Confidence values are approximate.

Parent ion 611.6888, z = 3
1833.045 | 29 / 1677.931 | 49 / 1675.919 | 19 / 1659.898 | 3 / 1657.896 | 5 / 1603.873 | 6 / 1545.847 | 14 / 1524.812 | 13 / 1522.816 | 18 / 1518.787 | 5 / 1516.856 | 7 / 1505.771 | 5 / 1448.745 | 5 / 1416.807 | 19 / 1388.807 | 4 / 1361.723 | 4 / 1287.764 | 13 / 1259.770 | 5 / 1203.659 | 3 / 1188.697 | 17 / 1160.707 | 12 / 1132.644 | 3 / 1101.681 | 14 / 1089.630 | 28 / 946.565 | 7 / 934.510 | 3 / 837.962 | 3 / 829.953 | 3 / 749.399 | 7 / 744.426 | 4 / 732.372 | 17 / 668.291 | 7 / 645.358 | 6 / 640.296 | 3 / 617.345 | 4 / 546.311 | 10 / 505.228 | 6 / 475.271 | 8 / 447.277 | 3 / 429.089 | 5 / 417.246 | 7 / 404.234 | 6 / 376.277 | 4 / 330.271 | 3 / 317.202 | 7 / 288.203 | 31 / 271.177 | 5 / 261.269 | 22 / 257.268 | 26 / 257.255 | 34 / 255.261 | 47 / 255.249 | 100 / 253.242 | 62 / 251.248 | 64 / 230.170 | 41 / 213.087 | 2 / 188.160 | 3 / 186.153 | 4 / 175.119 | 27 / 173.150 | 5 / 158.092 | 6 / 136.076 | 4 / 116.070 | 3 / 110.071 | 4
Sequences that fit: {"[TMT6plex]-SSAAADK[TMT6plex]VVEEIR": "99%"}
Modifications: a TMT 6/10/11-plex tag on the N-terminus and a TMT 6/10/11-plex tag on K7
Mass error: +2.0 ppm
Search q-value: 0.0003
From protein: Peroxisomal multifunctional enzyme type 2 (A0A3Q2GPE7)
Organism: Cyprinodon variegatus
Neutral mass: 1832.045 Da
Order taken from the database: none
Fragment annotation: 158.092 -> y1-NH3, 175.119 -> y1, 230.170 -> tag ion, 271.177 -> y2-NH3, 288.203 -> y2, 317.202 -> b1, 404.234 -> b2, 417.246 -> y3, 447.277 -> a3, 475.271 -> b3, 546.311 -> b4, 617.345 -> b5, 645.358 -> y5, 732.372 -> b6, 744.426 -> y6, 1089.630 -> b7, 1101.681 -> y7, 1160.707 -> a8, 1188.697 -> b8, 1259.770 -> a9, 1287.764 -> b9, 1388.807 -> a10, 1416.807 -> b10, 1516.856 -> y12, 1545.847 -> b11, 1833.045 -> precursor

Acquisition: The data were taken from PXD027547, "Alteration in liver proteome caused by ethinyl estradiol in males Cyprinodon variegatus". Biological source: Cyprinodon variegatus. Digestion: trypsin. Recorded on LTQ Orbitrap Elite.